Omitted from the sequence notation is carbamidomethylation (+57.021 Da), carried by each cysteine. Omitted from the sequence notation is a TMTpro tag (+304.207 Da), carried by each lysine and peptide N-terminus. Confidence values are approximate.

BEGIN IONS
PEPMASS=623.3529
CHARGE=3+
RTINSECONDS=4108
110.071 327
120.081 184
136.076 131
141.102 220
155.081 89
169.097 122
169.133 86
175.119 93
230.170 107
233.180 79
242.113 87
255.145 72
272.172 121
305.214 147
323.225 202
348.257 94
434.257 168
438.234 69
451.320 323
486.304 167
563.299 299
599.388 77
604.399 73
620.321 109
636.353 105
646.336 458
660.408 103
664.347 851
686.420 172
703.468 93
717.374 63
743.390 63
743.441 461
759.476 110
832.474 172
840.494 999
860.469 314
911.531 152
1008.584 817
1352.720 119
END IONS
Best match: EETPVPAPGSITIPR
ID confidence: 99%
Mods: only the fixed ones
Molecular formula: C77[13C]7H139N19[15N]2O26
Explained intensity: 73%
From protein: DENN domain containing 1A (Dennd1a, A0ABK0LPF5)
Species: Rattus norvegicus
Peak labels: int(PA-CO) = 141.102, int(PG) = 155.081, int(PA) = 169.097, y_1 = 175.119, int(PGS) = 242.113, y_2-NH3 = 255.145, y_2 = 272.172, whole tag = 305.214, b_1 = 434.257, y_4 = 486.304, b_2 = 563.299, y_5 = 599.388, a_3 = 636.353, b_3-H2O = 646.336, b_3 = 664.347, y_6 = 686.420, b_4-H2O = 743.390, y_7 = 743.441, a_5 = 832.474, y_8 = 840.494, b_5 = 860.469, y_9 = 911.531, y_10 = 1008.584

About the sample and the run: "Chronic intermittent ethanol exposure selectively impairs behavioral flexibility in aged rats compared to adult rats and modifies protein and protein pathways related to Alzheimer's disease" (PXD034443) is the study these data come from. The specimen is from Rattus norvegicus. The sample: material: hippocampus; time: aged (70 weeks old at start); tmt mix: ethanol gavage and water gavage rats; fraction: 18. enzyme=trypsin. Recorded on Q Exactive HF.